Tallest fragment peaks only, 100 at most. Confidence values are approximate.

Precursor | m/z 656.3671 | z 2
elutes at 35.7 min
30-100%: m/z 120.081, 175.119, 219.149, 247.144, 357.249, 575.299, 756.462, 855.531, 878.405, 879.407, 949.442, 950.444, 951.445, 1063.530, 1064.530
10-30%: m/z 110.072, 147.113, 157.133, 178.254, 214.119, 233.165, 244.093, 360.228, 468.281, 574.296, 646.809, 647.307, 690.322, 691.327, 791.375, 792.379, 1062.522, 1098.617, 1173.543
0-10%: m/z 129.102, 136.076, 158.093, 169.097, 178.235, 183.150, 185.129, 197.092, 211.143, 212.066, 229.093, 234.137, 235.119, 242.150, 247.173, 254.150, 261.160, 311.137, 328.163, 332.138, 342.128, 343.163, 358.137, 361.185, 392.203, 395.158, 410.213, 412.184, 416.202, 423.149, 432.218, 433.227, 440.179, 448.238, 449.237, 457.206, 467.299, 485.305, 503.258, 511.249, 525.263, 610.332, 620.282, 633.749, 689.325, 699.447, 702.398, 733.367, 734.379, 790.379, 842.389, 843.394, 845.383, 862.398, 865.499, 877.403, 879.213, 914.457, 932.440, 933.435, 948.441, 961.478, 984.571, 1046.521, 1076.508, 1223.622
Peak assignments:
* 129.102 = y1-H2O
* 147.113 = y1
* 197.092 = b2-NH3
* 214.119 = b2
* 311.137 = b3-NH3
* 328.163 = b3
* 357.249 = y3
* 440.179 = b4-NH3
* 457.206 = b4
* 467.299 = y4-H2O
* 468.281 = y4-NH3
* 485.305 = y4
* 699.447 = y6
* 756.462 = y7
* 855.531 = y8
* 984.571 = y9
* 1098.617 = y10
Hits:
- VNNEVGTIQPIK, 0.99
Chemical formula: C57H98N16O19
Calculated monoisotopic mass: 1310.7194 Da
Precursor mass error: +0.2 ppm
Bonds covered: 8 of 11
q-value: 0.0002
Observed mass: 1310.720 Da
Peptide ends: one end was not made by the enzyme
Residues the ladder does not order: V1-N2, T7-I8, P10-I11

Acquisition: This one is from Moorella thermoacetica ATCC 39073. Experimental condition: strain: ATCC 39073. Cleavage enzyme: trypsin. Acquisition details: instrument Orbitrap Fusion Lumos, fragmentation HCD.